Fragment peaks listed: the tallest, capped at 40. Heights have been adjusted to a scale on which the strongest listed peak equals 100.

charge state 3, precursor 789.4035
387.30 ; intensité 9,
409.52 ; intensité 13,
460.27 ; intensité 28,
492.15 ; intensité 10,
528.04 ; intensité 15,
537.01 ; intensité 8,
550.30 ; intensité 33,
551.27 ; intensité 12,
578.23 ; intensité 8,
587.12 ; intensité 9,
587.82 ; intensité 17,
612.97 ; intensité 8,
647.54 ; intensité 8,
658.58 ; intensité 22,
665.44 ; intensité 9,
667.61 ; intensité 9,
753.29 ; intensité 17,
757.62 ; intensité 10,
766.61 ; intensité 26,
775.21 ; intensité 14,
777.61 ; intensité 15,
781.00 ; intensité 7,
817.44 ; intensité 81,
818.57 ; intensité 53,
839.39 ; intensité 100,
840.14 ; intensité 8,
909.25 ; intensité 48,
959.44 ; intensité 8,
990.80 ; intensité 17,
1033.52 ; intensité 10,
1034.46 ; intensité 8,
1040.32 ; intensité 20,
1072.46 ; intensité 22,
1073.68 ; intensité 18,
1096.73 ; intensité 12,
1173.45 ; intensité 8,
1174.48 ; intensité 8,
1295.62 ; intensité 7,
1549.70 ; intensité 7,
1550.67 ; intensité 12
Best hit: (+229.16)-MVPEDGTLTC(+57.02)SEPGIYVLR (good, 90%)
Molecular formula: C100[13C]4H169N24[15N]O33S2; Theoretical neutral mass: 2365.1861 Da; Precursor error: +1.1 ppm; Bond coverage: 10 of 18; Species: Mus musculus; Specificity: one end was not made by the enzyme
Marked peaks:
y3	387.30
y4	550.30
y7	817.44
y7++	409.52
y9	1033.52
b2	460.27
b7	959.44
b8	1072.46
b8++	537.01
b9	1173.45
b9++	587.12
b10++	667.61
b12	1549.70
b15++	909.25
b16++	990.80
b17++	1040.32
b18++	1096.73
b9-H2O++	578.23
b12-H2O++	766.61
y4 13C	551.27
y7 13C	818.57

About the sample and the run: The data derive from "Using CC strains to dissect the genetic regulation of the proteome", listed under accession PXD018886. In terms of species, the sample is from Mus musculus. Sample conditions: material: liver; strain: Collaborative Cross inbred strains (mixed); mixed: 10 Collaborative Cross mice of both sexes plus pooled reference channel. Peptides were produced with trypsin as the protease. Fragmentation was carried out by CID, with Orbitrap Fusion Lumos as the instrument. The fragment scans are low resolution (about ±0.5 m/z).